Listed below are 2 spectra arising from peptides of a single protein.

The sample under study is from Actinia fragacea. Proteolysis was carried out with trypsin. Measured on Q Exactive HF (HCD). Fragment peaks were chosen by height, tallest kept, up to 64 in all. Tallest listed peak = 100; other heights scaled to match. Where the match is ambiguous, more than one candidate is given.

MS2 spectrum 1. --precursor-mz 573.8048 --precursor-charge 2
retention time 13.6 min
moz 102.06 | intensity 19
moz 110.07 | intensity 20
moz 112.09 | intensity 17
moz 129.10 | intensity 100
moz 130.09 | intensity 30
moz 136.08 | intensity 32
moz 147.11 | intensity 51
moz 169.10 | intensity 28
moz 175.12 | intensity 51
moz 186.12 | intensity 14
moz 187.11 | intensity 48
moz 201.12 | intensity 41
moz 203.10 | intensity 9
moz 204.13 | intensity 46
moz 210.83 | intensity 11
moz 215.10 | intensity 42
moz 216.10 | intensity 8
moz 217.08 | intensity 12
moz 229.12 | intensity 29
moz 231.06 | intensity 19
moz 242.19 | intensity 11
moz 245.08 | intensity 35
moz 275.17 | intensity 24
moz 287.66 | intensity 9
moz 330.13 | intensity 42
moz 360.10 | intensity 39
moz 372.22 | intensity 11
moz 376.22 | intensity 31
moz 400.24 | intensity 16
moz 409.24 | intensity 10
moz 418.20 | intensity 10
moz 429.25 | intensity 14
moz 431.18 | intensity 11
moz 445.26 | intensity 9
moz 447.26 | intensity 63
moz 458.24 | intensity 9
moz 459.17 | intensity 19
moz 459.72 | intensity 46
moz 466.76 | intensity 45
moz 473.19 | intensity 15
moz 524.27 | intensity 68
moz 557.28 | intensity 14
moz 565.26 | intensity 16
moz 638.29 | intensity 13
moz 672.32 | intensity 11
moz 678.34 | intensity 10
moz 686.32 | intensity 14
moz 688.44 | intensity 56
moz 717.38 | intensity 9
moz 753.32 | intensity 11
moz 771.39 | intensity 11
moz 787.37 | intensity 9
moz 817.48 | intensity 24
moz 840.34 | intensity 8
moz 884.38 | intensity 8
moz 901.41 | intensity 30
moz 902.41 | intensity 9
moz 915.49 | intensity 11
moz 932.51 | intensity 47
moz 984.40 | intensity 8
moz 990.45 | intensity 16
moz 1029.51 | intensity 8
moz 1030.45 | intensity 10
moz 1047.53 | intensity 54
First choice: VDDELKATAGK 0.99
Peak labels:
moz 102.06 | intensity 19 | label E immonium
moz 110.07 | intensity 20 | label unassigned
moz 112.09 | intensity 17 | label unassigned
moz 129.10 | intensity 100 | label y1-H2O+
moz 130.09 | intensity 30 | label y1-NH3+
moz 136.08 | intensity 32 | label unassigned
moz 147.11 | intensity 51 | label y1+
moz 169.10 | intensity 28 | label unassigned
moz 175.12 | intensity 51 | label unassigned
moz 186.12 | intensity 14 | label y2-H2O+
moz 187.11 | intensity 48 | label a2+
moz 201.12 | intensity 41 | label unassigned
moz 203.10 | intensity 9 | label unassigned
moz 204.13 | intensity 46 | label y2+
moz 210.83 | intensity 11 | label unassigned
moz 215.10 | intensity 42 | label b2+
moz 216.10 | intensity 8 | label unassigned
moz 217.08 | intensity 12 | label int DE-CO
moz 229.12 | intensity 29 | label unassigned
moz 231.06 | intensity 19 | label int DD
moz 242.19 | intensity 11 | label int LK
moz 245.08 | intensity 35 | label int DE
moz 275.17 | intensity 24 | label y3+
moz 287.66 | intensity 9 | label unassigned
moz 330.13 | intensity 42 | label b3+
moz 360.10 | intensity 39 | label int DDE
moz 372.22 | intensity 11 | label int KATA
moz 376.22 | intensity 31 | label y4+
moz 400.24 | intensity 16 | label y8-H2O++
moz 409.24 | intensity 10 | label y8++
moz 418.20 | intensity 10 | label unassigned
moz 429.25 | intensity 14 | label y5-H2O+
moz 431.18 | intensity 11 | label a4+
moz 445.26 | intensity 9 | label unassigned
moz 447.26 | intensity 63 | label y5+
moz 458.24 | intensity 9 | label y9-NH3++
moz 459.17 | intensity 19 | label b4+
moz 459.72 | intensity 46 | label unassigned
moz 466.76 | intensity 45 | label y9++
moz 473.19 | intensity 15 | label int DDEL
moz 524.27 | intensity 68 | label y10++
moz 557.28 | intensity 14 | label unassigned
moz 565.26 | intensity 16 | label unassigned
moz 638.29 | intensity 13 | label unassigned
moz 672.32 | intensity 11 | label unassigned
moz 678.34 | intensity 10 | label unassigned
moz 686.32 | intensity 14 | label unassigned
moz 688.44 | intensity 56 | label y7+
moz 717.38 | intensity 9 | label unassigned
moz 753.32 | intensity 11 | label unassigned
moz 771.39 | intensity 11 | label b7+
moz 787.37 | intensity 9 | label unassigned
moz 817.48 | intensity 24 | label y8+
moz 840.34 | intensity 8 | label unassigned
moz 884.38 | intensity 8 | label unassigned
moz 901.41 | intensity 30 | label unassigned
moz 902.41 | intensity 9 | label unassigned
moz 915.49 | intensity 11 | label y9-NH3+
moz 932.51 | intensity 47 | label y9+
moz 984.40 | intensity 8 | label unassigned
moz 990.45 | intensity 16 | label unassigned
moz 1029.51 | intensity 8 | label unassigned
moz 1030.45 | intensity 10 | label unassigned
moz 1047.53 | intensity 54 | label y10+

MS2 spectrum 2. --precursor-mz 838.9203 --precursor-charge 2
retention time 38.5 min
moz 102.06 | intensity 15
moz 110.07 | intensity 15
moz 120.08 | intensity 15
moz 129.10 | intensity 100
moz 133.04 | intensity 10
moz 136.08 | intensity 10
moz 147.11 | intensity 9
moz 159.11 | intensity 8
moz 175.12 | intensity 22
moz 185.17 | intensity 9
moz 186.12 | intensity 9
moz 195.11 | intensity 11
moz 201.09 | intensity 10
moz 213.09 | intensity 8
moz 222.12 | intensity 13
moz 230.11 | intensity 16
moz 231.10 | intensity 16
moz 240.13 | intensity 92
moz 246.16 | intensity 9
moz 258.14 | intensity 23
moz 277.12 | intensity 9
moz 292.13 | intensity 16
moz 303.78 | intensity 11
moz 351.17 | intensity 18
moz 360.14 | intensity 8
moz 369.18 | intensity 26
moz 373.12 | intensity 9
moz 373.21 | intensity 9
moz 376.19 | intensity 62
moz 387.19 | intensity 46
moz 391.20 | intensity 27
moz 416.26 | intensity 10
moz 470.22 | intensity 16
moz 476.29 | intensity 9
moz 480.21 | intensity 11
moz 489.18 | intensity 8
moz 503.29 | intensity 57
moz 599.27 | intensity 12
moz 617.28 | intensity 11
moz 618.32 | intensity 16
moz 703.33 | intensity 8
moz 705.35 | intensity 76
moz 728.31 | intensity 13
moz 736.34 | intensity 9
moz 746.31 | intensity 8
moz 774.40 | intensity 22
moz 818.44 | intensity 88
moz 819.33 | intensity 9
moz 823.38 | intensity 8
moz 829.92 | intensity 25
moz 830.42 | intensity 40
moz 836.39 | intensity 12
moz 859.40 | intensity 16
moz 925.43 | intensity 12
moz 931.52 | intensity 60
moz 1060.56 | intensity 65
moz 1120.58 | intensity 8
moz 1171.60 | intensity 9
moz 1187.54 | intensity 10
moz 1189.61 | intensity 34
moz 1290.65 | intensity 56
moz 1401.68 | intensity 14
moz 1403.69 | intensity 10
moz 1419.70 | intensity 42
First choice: Q[+0.9840]KETEEILSDSGLAR 0.99
Peak labels:
moz 102.06 | intensity 15 | label a1+
moz 110.07 | intensity 15 | label unassigned
moz 120.08 | intensity 15 | label unassigned
moz 129.10 | intensity 100 | label unassigned
moz 133.04 | intensity 10 | label unassigned
moz 136.08 | intensity 10 | label unassigned
moz 147.11 | intensity 9 | label unassigned
moz 159.11 | intensity 8 | label unassigned
moz 175.12 | intensity 22 | label y1+
moz 185.17 | intensity 9 | label unassigned
moz 186.12 | intensity 9 | label unassigned
moz 195.11 | intensity 11 | label unassigned
moz 201.09 | intensity 10 | label unassigned
moz 213.09 | intensity 8 | label int ET-H2O
moz 222.12 | intensity 13 | label unassigned
moz 230.11 | intensity 16 | label unassigned
moz 231.10 | intensity 16 | label int ET
moz 240.13 | intensity 92 | label b2-H2O+
moz 246.16 | intensity 9 | label y2+
moz 258.14 | intensity 23 | label b2+
moz 277.12 | intensity 9 | label unassigned
moz 292.13 | intensity 16 | label unassigned
moz 303.78 | intensity 11 | label unassigned
moz 351.17 | intensity 18 | label unassigned
moz 360.14 | intensity 8 | label int ETE
moz 369.18 | intensity 26 | label b3-H2O+
moz 373.12 | intensity 9 | label unassigned
moz 373.21 | intensity 9 | label unassigned
moz 376.19 | intensity 62 | label unassigned
moz 387.19 | intensity 46 | label b3+
moz 391.20 | intensity 27 | label unassigned
moz 416.26 | intensity 10 | label y4+
moz 470.22 | intensity 16 | label b4-H2O+
moz 476.29 | intensity 9 | label unassigned
moz 480.21 | intensity 11 | label unassigned
moz 489.18 | intensity 8 | label int ETEE
moz 503.29 | intensity 57 | label y5+
moz 599.27 | intensity 12 | label b5-H2O+
moz 617.28 | intensity 11 | label b5+
moz 618.32 | intensity 16 | label y6+
moz 703.33 | intensity 8 | label unassigned
moz 705.35 | intensity 76 | label y7+
moz 728.31 | intensity 13 | label b6-H2O+
moz 736.34 | intensity 9 | label unassigned
moz 746.31 | intensity 8 | label b6+
moz 774.40 | intensity 22 | label y14++
moz 818.44 | intensity 88 | label y8+
moz 819.33 | intensity 9 | label unassigned
moz 823.38 | intensity 8 | label unassigned
moz 829.92 | intensity 25 | label precursor-H2O++
moz 830.42 | intensity 40 | label precursor-H2O++ isotope
moz 836.39 | intensity 12 | label unassigned
moz 859.40 | intensity 16 | label b7+
moz 925.43 | intensity 12 | label unassigned
moz 931.52 | intensity 60 | label y9+
moz 1060.56 | intensity 65 | label y10+
moz 1120.58 | intensity 8 | label unassigned
moz 1171.60 | intensity 9 | label y11-H2O+
moz 1187.54 | intensity 10 | label unassigned
moz 1189.61 | intensity 34 | label y11+
moz 1290.65 | intensity 56 | label y12+
moz 1401.68 | intensity 14 | label y13-H2O+
moz 1403.69 | intensity 10 | label unassigned
moz 1419.70 | intensity 42 | label y13+

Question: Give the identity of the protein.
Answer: Uncharacterized protein LOC116287130 isoform X1 (LOC116287130, A0A6P8HAV6, Actinia tenebrosa).

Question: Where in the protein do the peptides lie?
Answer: QKETEEILSDSGLAR (334-348), VDDELKATAGK (433-443).

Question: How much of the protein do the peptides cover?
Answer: That is 26 of 892 residues, so 3%.